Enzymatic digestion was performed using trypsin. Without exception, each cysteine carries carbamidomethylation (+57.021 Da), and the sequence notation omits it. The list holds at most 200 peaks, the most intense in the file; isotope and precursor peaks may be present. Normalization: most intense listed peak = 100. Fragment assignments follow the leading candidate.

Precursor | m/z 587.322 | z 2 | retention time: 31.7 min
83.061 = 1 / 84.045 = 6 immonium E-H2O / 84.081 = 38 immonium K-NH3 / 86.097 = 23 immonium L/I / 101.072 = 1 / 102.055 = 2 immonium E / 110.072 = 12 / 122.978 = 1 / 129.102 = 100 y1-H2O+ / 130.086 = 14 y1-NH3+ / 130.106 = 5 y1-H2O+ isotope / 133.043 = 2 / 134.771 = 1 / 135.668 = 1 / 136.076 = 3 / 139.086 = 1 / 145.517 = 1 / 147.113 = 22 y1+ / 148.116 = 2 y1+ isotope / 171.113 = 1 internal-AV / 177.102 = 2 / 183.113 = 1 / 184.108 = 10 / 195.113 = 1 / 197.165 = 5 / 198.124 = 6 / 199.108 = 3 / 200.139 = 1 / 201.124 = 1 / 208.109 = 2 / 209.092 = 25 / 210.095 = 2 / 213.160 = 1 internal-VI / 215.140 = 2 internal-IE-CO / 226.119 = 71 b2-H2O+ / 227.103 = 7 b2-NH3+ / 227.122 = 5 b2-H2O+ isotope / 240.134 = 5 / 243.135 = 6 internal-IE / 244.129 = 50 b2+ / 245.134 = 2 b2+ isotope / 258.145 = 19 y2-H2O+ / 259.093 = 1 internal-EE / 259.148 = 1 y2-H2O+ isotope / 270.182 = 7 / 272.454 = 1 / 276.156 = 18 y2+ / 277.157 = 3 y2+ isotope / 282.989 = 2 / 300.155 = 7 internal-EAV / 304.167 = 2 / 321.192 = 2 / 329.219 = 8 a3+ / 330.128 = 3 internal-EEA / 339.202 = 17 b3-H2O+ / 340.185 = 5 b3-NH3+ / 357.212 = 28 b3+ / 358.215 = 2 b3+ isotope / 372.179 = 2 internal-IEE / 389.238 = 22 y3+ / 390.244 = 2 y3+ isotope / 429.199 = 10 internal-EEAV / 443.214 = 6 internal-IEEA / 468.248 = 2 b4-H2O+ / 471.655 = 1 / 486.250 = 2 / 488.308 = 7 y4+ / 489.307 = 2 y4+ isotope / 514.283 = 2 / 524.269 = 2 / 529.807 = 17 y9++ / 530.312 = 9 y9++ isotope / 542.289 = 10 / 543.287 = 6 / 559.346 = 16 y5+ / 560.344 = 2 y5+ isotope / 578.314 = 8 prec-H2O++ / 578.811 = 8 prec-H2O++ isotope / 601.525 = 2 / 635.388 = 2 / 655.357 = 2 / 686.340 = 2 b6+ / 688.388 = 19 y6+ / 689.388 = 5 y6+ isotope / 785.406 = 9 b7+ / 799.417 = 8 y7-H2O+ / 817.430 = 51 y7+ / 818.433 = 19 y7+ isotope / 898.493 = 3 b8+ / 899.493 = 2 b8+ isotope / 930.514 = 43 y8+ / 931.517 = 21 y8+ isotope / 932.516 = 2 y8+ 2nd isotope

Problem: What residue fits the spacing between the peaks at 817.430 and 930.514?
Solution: The peaks are 113.084 apart, matching leucine or isoleucine (L/I) with residue mass 113.084.

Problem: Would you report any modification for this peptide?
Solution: No, nothing to report.

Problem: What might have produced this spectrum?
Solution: {"DKIEEAVIEK": "99%"}